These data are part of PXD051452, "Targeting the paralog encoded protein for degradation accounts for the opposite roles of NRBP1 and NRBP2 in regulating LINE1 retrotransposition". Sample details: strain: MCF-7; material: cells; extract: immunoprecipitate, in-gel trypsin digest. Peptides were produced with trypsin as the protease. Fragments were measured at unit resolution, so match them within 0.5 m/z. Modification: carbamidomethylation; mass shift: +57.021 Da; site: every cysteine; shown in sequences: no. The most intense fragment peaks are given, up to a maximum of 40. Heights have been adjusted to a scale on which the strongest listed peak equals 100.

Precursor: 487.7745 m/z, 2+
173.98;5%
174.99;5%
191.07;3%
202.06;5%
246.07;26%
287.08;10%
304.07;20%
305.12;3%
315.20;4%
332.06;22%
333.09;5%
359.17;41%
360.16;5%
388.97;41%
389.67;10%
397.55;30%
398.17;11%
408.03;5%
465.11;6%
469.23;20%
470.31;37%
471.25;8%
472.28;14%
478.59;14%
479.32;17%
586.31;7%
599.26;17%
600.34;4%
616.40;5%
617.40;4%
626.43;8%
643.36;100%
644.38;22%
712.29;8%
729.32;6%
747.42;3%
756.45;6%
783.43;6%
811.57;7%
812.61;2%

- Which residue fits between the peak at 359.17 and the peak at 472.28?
  The gap comes to 113.11. The residue that fits is leucine or isoleucine (L/I), residue mass 113.08.

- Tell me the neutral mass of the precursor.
  The expression (m/z − 1.00728) × 2 evaluates to 973.534 Da.

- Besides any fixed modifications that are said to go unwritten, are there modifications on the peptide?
  Yes, list dioxidation on W1.

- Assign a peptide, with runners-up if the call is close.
  W(diox)LGNLLAR - strong

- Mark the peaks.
  y6 at 643.36 | b3 at 388.97 | y3 at 359.17 | y2 at 246.07 | b2 at 332.06 | y6+i at 644.38 | a2 at 304.07 | b5-NH3 at 599.26 | y4 at 472.28 | p-H2O^2 at 478.59 | b6-NH3 at 712.29 | y5 at 586.31 | y7 at 756.45 | b7-NH3 at 783.43 | b6 at 729.32 | y3+i at 360.16 | b5-NH3+i at 600.34 | a1 at 191.07